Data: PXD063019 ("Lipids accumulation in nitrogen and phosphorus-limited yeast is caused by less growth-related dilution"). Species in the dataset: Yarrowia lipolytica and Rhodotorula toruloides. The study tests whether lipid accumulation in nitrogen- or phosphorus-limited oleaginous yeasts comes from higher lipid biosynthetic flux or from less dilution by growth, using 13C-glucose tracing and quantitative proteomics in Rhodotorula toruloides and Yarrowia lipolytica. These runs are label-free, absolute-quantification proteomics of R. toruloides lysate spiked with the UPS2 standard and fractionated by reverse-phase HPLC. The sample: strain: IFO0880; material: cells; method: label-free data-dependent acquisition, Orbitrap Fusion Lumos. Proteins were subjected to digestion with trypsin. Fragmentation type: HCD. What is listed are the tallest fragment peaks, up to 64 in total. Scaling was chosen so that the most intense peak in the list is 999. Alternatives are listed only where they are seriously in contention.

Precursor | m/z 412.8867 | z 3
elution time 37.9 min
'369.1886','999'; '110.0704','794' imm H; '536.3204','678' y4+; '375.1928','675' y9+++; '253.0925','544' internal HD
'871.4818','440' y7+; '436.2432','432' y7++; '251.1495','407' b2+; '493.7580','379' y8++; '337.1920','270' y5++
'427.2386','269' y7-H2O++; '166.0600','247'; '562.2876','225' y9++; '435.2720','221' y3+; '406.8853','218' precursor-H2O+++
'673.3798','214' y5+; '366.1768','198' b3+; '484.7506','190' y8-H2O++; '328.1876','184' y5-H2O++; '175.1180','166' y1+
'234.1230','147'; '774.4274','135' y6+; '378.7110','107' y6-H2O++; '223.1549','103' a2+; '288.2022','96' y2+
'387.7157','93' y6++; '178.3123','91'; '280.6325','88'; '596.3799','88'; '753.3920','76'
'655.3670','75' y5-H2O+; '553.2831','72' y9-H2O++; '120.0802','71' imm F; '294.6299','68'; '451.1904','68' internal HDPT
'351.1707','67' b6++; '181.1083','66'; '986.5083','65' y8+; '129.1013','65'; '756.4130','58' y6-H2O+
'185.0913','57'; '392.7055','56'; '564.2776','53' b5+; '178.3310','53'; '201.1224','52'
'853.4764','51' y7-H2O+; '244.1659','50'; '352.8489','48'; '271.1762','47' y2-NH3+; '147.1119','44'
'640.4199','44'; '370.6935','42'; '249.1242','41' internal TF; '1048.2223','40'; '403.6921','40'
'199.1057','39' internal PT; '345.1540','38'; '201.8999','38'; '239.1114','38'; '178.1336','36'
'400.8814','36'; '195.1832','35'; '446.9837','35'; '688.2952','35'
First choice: IHDPTHTFLR
ID confidence: almost certain
Runners-up: -
Mods: none | Elemental formula: C56H85N17O15 | Calculated mass: 1235.6411 Da | Share of listed intensity explained: 74% | Cleavages seen: 9 of 9 | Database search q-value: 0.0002 | Measured neutral mass: 1235.638 Da | Order not fixed by the main ion series: none